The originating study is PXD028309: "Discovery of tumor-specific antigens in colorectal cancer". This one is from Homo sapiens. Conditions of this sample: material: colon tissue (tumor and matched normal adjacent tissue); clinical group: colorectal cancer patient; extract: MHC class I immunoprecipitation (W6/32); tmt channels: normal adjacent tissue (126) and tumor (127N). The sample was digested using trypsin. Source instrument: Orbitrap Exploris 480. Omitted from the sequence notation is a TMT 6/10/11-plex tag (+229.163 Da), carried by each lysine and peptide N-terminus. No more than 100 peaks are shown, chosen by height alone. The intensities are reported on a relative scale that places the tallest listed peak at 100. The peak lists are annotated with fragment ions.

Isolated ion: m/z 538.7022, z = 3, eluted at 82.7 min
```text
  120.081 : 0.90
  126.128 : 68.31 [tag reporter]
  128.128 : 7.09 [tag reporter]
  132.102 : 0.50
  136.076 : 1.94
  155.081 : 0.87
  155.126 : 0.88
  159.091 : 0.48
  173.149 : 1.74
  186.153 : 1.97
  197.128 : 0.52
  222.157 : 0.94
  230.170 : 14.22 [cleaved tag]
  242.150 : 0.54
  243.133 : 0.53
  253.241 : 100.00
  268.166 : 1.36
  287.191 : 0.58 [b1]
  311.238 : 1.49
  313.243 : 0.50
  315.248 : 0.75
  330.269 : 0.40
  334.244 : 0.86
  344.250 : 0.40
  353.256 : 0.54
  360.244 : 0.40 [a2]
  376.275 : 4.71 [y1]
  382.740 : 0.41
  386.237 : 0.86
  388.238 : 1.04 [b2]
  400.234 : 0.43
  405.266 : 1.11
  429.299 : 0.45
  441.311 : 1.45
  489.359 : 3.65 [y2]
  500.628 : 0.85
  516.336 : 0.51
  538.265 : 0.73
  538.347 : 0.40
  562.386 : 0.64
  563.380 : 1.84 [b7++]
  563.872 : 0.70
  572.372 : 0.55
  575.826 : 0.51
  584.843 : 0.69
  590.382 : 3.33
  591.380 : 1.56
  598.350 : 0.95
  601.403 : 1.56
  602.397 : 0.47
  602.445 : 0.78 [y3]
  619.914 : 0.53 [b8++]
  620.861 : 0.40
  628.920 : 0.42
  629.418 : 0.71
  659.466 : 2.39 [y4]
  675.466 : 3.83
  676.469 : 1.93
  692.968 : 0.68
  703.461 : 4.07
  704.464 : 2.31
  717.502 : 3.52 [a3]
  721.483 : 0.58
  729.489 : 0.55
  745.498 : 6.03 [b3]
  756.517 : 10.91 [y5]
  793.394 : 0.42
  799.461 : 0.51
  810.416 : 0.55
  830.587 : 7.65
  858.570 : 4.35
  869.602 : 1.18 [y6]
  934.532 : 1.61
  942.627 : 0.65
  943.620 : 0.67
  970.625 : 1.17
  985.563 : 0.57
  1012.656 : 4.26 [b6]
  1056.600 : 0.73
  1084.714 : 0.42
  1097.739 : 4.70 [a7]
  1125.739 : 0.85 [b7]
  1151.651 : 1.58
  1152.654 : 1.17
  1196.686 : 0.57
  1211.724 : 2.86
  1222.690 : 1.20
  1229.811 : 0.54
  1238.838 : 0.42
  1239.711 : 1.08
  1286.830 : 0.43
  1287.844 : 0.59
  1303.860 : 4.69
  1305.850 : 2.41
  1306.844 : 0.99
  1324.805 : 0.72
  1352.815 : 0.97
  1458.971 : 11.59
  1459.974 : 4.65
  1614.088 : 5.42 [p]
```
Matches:
  GTKLPGLLK (99%)
Modifications: only the fixed ones; Calculated monoisotopic mass: 1613.0848 Da; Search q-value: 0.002; Neutral mass: 1613.085 Da; Cleavage: one end was not made by the enzyme